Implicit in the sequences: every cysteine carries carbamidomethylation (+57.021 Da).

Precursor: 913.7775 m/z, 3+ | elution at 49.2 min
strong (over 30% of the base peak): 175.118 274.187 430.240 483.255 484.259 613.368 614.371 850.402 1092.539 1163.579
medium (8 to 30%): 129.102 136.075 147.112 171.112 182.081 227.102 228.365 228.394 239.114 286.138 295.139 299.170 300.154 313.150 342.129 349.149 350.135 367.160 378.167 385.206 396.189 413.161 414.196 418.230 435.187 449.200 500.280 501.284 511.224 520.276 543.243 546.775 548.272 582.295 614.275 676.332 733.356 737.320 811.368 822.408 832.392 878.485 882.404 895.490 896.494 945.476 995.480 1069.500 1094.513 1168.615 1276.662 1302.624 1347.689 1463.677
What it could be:
#1 HTSANPELPSQTEAIAPLAHEDPSAR: almost certain, 99%
Intensity explained: 45% | Cleavages seen: 13 of 25 | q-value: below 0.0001 | Observed mass: 2738.311 Da | Order not shown by the fragments: H1-T2, S3-N5, P6-E7, P9-E13, H20-D22, P23-A25
Explained peaks: y1 = 175.118 | y4 = 430.240 | y7 = 811.368 | y8 = 882.404 | y9 = 995.480 | y10 = 1092.539 | y10^2 = 546.775 | y11 = 1163.579 | y11^2 = 582.295 | y12 = 1276.662 | y13 = 1347.689 | y18^2 = 945.476 | b2 = 239.114 | b5 = 511.224 | b7 = 737.320 | b8 = 850.402 | b14 = 1463.677 | b8-H2O = 832.392 | a8 = 822.408 | int(PSQ-H2O) = 295.139 | int(PSQ) = 313.150 | int(EDP) = 342.129 | int(EAIA) = 385.206 | int(PSQT) = 414.196 | int(PSQTE) = 543.243 | int(PSQTEA) = 614.275

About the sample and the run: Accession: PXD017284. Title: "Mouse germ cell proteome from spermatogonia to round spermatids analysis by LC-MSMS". Organism: Mus musculus. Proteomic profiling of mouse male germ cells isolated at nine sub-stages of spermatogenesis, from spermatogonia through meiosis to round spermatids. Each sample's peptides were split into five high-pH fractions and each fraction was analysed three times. Recorded for this sample: material: male germ cells; time: round spermatids; fraction: fraction 1. The digesting enzyme was trypsin. Precursors were fragmented using HCD; instrument: Q Exactive HF.